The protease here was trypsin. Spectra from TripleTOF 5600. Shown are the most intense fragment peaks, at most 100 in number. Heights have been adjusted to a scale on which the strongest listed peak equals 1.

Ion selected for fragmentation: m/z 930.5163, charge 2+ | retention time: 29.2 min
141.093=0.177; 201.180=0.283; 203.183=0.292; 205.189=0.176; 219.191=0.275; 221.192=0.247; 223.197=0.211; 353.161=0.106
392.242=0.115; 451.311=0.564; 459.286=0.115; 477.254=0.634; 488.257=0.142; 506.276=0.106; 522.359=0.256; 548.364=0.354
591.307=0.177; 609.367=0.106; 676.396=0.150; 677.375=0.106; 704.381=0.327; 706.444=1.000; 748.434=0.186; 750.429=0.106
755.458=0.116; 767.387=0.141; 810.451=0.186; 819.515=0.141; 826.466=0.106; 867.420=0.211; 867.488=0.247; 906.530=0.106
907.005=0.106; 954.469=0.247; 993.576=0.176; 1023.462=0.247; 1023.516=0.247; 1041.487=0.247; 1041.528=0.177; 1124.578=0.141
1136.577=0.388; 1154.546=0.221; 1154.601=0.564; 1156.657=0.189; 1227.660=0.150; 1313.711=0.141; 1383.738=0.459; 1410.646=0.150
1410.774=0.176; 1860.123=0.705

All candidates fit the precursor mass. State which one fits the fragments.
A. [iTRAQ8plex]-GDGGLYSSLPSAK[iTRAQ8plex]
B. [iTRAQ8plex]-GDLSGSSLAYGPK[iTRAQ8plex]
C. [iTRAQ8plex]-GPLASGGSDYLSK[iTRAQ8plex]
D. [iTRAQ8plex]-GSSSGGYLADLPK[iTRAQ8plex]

A, namely [iTRAQ8plex]-GDGGLYSSLPSAK[iTRAQ8plex]. Matched fragment ions of the b and y series: 12 for A, 4 for B, 2 for C and 2 for D.

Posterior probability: 99%
What each peak is: y1+ at 451.31 | b2+ at 477.25 | y2+ at 522.36 | b4+ at 591.31 | b5+ at 704.38 | y4+ at 706.44 | y5+ at 819.52 | b7+ at 954.47 | y7+ at 993.58 | b8-H2O+ at 1023.52 | b8+ at 1041.53 | b9-H2O+ at 1136.58 | b9+ at 1154.60 | y8+ at 1156.66